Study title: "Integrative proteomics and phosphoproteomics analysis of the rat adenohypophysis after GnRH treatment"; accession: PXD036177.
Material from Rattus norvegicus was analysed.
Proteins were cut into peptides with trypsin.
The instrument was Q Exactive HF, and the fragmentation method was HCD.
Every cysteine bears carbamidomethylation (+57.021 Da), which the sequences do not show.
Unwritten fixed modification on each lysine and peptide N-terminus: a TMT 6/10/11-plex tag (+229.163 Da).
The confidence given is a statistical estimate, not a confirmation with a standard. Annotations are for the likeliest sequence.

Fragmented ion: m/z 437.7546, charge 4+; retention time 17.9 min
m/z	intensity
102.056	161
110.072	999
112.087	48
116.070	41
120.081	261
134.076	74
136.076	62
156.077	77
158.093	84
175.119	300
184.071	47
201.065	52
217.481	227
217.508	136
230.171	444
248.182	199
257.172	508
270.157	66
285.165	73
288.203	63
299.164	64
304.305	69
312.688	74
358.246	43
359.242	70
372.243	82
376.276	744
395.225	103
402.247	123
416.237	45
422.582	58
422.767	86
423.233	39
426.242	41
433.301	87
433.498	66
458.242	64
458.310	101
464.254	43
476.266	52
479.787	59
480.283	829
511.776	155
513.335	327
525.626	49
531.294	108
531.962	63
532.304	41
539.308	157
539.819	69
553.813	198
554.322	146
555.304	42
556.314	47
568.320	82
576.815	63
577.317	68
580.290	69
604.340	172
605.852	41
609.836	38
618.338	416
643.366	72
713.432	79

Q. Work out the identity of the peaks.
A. y1 (376.276), y2 (513.335), y2++ (257.172), y4++ (395.225), b2++ (358.246), b3++ (422.767), b4++ (480.283), b5++ (553.813), b6++ (618.338), b7+++ (458.242), y3-H2O++ (312.688), p-NH3++++ (433.498), Imm-E (102.056), Imm-H (110.072), Imm-F (120.081), cleaved tag (230.171)

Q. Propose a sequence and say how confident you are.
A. KQEDFEHK
Posterior probability: 99%

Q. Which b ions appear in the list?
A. b2, b3, b4, b5, b6 and b7.

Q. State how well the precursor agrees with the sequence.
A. Compared with the calculated m/z (437.7541), the error amounts to +1.1 ppm.

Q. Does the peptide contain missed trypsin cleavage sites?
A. The missed-cleavage count is 1, with no cut after K1.

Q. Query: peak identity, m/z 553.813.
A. Assignment for m/z 553.813: b5++, i.e. the first 5 residues (KQEDF), charge 2+.